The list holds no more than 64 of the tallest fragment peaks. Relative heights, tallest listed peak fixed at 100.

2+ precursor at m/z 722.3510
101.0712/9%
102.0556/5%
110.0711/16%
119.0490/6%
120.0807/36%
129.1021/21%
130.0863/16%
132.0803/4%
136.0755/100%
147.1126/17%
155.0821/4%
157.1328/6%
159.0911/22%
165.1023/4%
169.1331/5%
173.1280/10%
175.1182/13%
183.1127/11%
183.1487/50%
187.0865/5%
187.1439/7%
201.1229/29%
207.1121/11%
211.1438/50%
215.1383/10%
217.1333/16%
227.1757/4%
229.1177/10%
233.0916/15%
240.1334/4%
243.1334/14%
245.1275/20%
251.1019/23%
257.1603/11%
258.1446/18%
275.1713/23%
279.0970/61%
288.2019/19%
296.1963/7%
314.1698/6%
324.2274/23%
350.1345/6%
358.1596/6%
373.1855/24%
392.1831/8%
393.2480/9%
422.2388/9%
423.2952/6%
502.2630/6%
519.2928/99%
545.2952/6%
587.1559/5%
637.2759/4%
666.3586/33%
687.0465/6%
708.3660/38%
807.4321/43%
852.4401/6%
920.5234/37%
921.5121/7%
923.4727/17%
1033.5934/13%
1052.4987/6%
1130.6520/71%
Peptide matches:
1) YDLEAWFPFQK: 99%
Modified residues: none
Calculated monoisotopic mass: 1442.6871 Da
Mass error: +0.3 ppm
Intensity explained: 56%
Bonds covered: 9 of 10
From protein: serine--tRNA ligase (DASC09_045240, A0AAV5QRX1)
Precursor neutral mass: 1442.687 Da
Residues the ladder does not order: Y1-D2
Annotated peaks: 101.07 = Q immonium, 102.06 = E immonium, 120.08 = F immonium, 129.10 = y1-H2O+, 130.09 = y1-NH3+, 136.08 = Y immonium, 147.11 = y1+, 159.09 = W immonium, 201.12 = internal DL-CO, 215.14 = internal LE-CO, 217.13 = internal FP-CO, 229.12 = internal DL, 243.13 = internal LE, 245.13 = internal FP, 251.10 = a2+, 257.16 = y2-H2O+, 258.14 = y2-NH3+, 275.17 = y2+, 279.10 = b2+, 314.17 = internal LEA, 358.16 = internal DLE, 373.19 = internal PFQ, 392.18 = b3+, 422.24 = y3+, 502.26 = y4-NH3+, 519.29 = y4+, 666.36 = y5+, 852.44 = y6+, 923.47 = y7+

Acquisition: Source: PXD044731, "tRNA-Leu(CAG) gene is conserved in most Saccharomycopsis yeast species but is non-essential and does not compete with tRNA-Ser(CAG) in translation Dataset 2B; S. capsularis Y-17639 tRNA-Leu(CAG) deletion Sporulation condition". The sample originates from Saccharomycopsis capsularis. Sample conditions: strain: NRRL Y-17639; genotype: tRNA-Leu(CAG) deletion; material: cells; treatment: sporulation condition; medium: YM agar; time: 24 days at 25 °C. enzyme=trypsin. Recorded on Q Exactive. Fragment m/z values are singly charged equivalents where a charge could be assigned, and as recorded otherwise.